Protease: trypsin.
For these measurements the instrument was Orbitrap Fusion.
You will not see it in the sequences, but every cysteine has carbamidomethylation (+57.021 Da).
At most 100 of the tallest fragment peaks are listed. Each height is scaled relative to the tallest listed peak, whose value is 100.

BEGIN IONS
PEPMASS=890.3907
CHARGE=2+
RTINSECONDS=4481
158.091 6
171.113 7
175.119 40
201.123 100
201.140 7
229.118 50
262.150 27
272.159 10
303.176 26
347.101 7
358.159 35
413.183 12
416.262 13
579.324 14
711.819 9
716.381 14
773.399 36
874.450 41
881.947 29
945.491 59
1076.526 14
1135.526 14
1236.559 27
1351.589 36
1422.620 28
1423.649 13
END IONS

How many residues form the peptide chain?
Length: 15 residues.

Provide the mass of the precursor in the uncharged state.
First m/z − 1.00728, then × 2: 1778.767 Da.

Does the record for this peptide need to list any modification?
No, none.

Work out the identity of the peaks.
y1 +R: 175.119
y2 +Q: 303.176
y3 +I: 416.262
y4 +Y: 579.324
y5 +H: 716.381
y6 +G: 773.399
y7 +T: 874.450
y8 +A: 945.491
y9 +M: 1076.526
y10 +C: 1236.559
y11 +D: 1351.589
y12 +A: 1422.620
y12^2+: 711.819
b2 +DL: 229.118
b3 +E: 358.159
y1-NH3: 158.091
a2: 201.123
ADC internal: 347.101

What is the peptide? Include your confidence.
1) DLEADCMATGHYIQR, 0.99

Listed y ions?
y1, y2, y3, y4, y5, y6, y7, y8, y9, y10, y11 and y12.

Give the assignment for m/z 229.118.
The peak at m/z 229.118 is the ion b2, which here means the first 2 residues (DL), charge 1+.